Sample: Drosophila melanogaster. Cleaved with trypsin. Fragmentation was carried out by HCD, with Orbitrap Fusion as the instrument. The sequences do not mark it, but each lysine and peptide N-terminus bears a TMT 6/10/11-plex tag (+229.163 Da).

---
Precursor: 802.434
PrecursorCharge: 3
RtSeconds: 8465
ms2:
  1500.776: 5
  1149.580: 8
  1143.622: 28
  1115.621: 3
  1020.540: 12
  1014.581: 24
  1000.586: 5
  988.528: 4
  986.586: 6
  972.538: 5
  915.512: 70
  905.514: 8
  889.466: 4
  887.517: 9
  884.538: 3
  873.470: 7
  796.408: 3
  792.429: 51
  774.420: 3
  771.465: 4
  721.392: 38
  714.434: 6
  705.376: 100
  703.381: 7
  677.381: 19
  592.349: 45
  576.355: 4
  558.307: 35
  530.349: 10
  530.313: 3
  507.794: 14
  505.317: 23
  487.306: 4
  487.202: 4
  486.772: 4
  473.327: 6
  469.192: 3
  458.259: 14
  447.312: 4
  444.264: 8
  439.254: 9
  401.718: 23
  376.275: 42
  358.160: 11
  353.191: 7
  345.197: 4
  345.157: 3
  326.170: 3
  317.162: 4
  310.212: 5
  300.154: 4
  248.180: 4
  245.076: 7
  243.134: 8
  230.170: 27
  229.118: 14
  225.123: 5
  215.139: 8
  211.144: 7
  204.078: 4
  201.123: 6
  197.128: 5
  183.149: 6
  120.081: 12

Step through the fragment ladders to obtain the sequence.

The 3+ precursor ion, m/z 802.434, has neutral mass 2404.280 Da.

y-ion series, C-terminus onward, starting at 19.018 (water plus a proton):
y1 376.275: +357.257 = K(+229.16)
y2 505.317: +129.042 = E
y3 592.349: +87.032 = S
y4 721.392: +129.043 = E
y5 792.429: +71.037 = A
y6 905.514: +113.085 = L/I
y7 1020.540: +115.026 = D
y8 1149.580: +129.040 = E
Spacing between the final y ion and MH+: 1255.71 = unidentified residues

b ladder, read from the N-terminal end, beginning with a proton (1.007):
b1 345.197: +344.190 = D with the terminal +229.16
b2 444.264: +99.067 = V
b3 558.307: +114.043 = N
b4 705.376: +147.069 = F
b6 915.512: +210.136 = perhaps L/I + P (order unknown)
b7 1014.581: +99.069 = V
b8 1143.622: +129.041 = E
b ion 1500.776: +357.154 = unidentified residues

Between the cleavages of b 1143.622 and y 1149.580, by the precursor mass: 113.09 = L/I

Sequence with mass gaps: DVNF{210.136}VELEDLAESEK. L stands for leucine or isoleucine, which have the same mass.

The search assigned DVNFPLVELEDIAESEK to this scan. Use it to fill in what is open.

210.136: PL, 210.137 by calculation
Its calculated mass is 2404.278 Da, and the precursor gives 2404.280.

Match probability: 0.99
Peak annotations: 376.275 y1, 505.317 y2, 592.349 y3, 721.392 y4, 792.429 y5, 905.514 y6, 1020.540 y7, 1149.580 y8, 345.197 b1, 444.264 b2, 558.307 b3, 705.376 b4, 915.512 b6, 1014.581 b7, 1143.622 b8, 1500.776 b11, 487.306 y2-H2O, 703.381 y4-H2O, 774.420 y5-H2O, 530.313 a3, 677.381 a4, 887.517 a6, 986.586 a7, 1115.621 a8, 183.149 internal PL-CO, 201.123 internal VE-CO, 211.144 internal PL, 215.139 internal EL-CO, 225.123 internal EL-H2O, 229.118 internal VE, 243.134 internal EL, 245.076 internal ED, 300.154 internal DIA, 310.212 internal PLV, 358.160 internal LED, 439.254 internal PLVE, 487.202 internal ELED, 120.081 Imm-F, 230.170 tag ion